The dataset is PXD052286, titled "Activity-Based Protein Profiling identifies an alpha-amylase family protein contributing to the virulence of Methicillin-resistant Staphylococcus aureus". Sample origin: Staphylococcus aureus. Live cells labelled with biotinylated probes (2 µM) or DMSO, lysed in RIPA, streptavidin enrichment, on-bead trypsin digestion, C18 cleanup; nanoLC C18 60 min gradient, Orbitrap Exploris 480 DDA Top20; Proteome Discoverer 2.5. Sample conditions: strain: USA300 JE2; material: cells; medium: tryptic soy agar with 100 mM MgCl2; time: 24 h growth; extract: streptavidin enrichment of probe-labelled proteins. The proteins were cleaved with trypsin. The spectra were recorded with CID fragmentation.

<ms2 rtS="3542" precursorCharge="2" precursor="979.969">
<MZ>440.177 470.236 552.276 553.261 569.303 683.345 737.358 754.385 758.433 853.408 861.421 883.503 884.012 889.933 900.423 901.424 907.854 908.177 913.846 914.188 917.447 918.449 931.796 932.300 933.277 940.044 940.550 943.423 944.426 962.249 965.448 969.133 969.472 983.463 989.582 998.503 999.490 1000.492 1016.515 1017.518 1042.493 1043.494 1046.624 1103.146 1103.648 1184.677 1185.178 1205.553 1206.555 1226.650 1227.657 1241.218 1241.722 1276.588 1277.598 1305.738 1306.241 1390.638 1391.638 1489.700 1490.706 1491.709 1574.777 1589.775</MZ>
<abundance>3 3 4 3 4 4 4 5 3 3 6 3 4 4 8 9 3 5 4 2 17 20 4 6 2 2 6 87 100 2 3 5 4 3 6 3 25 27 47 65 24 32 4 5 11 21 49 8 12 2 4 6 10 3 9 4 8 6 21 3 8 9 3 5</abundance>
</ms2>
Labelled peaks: 470.236 = b5 | 552.276 = b6-NH3 | 569.303 = b6 | 683.345 = b7 | 737.358 = b8-NH3 | 754.385 = b8 | 900.423 = b9-NH3 | 901.424 = b9-NH3 iso1 | 917.447 = b9 | 943.423 = y8 | 944.426 = y8 iso1 | 998.503 = b10-H2O | 999.490 = b10-NH3 | 1000.492 = b10-NH3 iso1 | 1016.515 = b10 | 1042.493 = y9 | 1205.553 = y10 | 1226.650 = b12 | 1276.588 = y11 | 1390.638 = y12 | 1489.700 = y13
Match: GNAQVVNAYVPLSEMFGY
Conf.: 90%
Chemical formula: C89H131N21O27S
Share of listed intensity explained: 50%
Backbone bonds with an ion: 7 of 17
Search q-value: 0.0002
Cleavage: one end was not made by the enzyme
Residues the ladder does not order: G1-V5, P11-L12, S13-Y18